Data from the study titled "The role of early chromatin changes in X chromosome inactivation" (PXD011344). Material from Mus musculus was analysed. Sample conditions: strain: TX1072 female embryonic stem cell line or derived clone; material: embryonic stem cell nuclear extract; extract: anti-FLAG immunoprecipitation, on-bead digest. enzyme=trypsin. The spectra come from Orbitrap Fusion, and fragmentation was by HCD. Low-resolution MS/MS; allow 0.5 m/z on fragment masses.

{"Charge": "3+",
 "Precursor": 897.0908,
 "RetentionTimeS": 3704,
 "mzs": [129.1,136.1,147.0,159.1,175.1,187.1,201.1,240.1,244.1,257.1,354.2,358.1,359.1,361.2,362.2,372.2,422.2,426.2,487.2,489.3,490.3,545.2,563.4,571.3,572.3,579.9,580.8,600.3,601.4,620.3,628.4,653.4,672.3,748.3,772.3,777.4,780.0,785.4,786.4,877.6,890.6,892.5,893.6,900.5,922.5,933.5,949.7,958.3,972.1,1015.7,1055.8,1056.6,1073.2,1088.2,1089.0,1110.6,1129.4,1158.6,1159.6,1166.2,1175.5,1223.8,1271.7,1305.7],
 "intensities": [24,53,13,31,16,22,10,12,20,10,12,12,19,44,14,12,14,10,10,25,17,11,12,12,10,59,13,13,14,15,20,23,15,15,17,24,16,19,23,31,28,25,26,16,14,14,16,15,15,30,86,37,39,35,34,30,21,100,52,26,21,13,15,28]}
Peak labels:
147.0 y1
563.4 y5
933.5 y8
1158.6 y10
579.9 y10++
1305.7 y11
653.4 y11++
358.1 b3
601.4 b5
672.3 b6
785.4 b7
900.5 b8
1271.7 b11
129.1 y1-H2O
545.2 y5-H2O
1159.6 y10 isotope
Leading candidate: TQQDQALDQDQLFPQQQNAELCK
Probability correct: 0.99
Modifications: none | Molecular formula: C112H177N33O42S | Matched intensity: 28% | Observed mass: 2688.251 Da